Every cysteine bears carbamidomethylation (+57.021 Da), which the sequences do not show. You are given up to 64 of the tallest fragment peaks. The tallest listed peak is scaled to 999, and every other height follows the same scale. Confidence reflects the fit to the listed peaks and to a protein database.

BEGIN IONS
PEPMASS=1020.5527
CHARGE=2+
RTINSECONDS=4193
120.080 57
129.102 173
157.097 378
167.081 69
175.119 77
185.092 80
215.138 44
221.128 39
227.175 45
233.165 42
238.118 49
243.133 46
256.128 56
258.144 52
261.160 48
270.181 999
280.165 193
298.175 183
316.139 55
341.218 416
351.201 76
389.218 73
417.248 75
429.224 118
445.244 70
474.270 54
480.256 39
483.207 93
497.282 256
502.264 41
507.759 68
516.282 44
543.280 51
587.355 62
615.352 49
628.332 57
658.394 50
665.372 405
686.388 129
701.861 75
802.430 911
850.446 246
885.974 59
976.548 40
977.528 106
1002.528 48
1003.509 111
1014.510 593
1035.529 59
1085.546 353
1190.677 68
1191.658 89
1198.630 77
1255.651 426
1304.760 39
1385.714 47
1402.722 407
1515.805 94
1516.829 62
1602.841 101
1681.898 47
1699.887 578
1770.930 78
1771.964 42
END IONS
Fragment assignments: 175.119: y1 +R, 497.282: y5, 665.372: y7 +PA, 802.430: y8 +H, 1014.510: y10 +PD, 507.759: y10(2+), 1085.546: y11 +A, 543.280: y11(2+), 1198.630: y12 +L, 1255.651: y13 +G, 628.332: y13(2+), 1402.722: y14 +F, 701.861: y14(2+), 1515.805: y15 +L, 1602.841: y16 +S, 1699.887: y17 +P, 850.446: y17(2+), 1770.930: y18 +A, 885.974: y18(2+), 157.097: b1 +[+43.0058]-I, 270.181: b2 +L, 341.218: b3 +A, 480.256: y5-NH3, 129.102: a1, 167.081: PS-H2O internal, 185.092: PS internal, 233.165: LF-CO internal, 238.118: APS-H2O internal, 256.128: APS internal, 261.160: LF internal, 280.165: PSL-H2O internal, 298.175: PSL internal, 389.218: FGLA internal, 445.244: PSLF internal, 502.264: PSLFG internal, 615.352: PSLFGL internal, 120.080: immonium F
Likeliest peptide: [+43.0058]-ILAPSLFGLAPDHPAPGPAR
ID confidence: firm, 99%
Other possibilities: none in contention
Formula: C94H146N26O25 | Calculated monoisotopic mass: 2039.0952 Da | Bonds covered: 14 of 19 | Organism: Homo sapiens

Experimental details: Sample source (organism): Homo sapiens. Sample conditions: clinical group: histologically normal; time: adult; material: monocytes; extract: basic reversed-phase peptide fractionation; method: basic reversed-phase fractionation, LTQ Orbitrap Elite; fraction: 06. Fragmentation type: HCD.